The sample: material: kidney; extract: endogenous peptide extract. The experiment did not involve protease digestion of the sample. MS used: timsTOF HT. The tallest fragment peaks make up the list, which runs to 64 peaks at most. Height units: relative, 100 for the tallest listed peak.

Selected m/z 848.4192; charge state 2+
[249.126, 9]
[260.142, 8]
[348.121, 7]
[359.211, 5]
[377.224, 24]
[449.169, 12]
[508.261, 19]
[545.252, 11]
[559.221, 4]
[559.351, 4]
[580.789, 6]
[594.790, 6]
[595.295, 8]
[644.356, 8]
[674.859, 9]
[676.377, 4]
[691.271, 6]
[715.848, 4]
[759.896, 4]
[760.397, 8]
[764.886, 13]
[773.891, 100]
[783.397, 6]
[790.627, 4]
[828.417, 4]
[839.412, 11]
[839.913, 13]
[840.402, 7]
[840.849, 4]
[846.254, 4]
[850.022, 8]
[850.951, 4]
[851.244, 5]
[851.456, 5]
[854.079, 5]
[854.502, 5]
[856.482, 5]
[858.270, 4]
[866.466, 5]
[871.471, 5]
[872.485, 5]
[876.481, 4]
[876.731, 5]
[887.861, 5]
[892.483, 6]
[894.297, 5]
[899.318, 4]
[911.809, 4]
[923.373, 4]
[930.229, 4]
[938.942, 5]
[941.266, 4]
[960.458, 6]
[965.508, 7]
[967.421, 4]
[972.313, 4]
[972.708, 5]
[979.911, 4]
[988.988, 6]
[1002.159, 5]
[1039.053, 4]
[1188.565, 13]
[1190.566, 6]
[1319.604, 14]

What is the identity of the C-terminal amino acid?
Methionine, M.

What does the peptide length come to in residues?
Its length is 14 residues.

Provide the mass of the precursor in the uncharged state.
Multiplying (m/z − 1.00728) by 2 gives a neutral mass of 1694.824 Da.

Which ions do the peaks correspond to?
ion	m/z
y2	249.126
MK internal	260.142
b3	348.121
y3-H2O	359.211
y3	377.224
b4	449.169
y4	508.261
b9^2	545.252
b5-H2O	559.221
b10^2	594.790
b10^2 M+1	595.295
y11^2	674.859
b6	691.271
b12-NH3^2	715.848
b13-H2O^2	764.886
b13^2	773.891
parent-H2O^2	839.412
parent-NH3^2	839.913
y7	892.483
b8	960.458
b10	1188.565
b11	1319.604

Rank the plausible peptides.
1) [+42.0106]-SSMTQNLREVMKVM | very strong

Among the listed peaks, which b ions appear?
b3, b4, b6, b8, b9, b10, b11 and b13.

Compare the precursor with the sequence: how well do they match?
Calculated m/z: 848.4150; error: +5.0 ppm.